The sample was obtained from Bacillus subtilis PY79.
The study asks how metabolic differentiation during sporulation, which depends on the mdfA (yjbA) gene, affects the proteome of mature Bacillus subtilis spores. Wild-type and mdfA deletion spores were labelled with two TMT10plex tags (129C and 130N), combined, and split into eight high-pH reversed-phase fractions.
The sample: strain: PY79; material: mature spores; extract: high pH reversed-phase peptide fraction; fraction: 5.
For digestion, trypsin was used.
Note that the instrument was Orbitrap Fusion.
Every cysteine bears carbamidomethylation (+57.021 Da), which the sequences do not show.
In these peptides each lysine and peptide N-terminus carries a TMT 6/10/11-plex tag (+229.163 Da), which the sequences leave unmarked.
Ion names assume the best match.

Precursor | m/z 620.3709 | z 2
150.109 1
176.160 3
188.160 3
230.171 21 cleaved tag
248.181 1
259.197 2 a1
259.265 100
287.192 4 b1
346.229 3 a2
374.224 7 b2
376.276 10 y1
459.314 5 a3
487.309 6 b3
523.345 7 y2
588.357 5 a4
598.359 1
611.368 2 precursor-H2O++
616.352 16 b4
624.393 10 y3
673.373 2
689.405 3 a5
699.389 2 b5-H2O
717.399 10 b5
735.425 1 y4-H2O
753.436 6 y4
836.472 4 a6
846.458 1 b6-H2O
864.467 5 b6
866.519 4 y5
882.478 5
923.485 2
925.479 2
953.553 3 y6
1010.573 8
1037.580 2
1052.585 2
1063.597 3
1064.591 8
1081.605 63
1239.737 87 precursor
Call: GSLETFK (99%)
Molecular formula: C51[13C]8H96N10[15N]2O16
Theoretical neutral mass: 1238.7276 Da
Precursor mass error: -0.3 ppm
Explained intensity: 52%
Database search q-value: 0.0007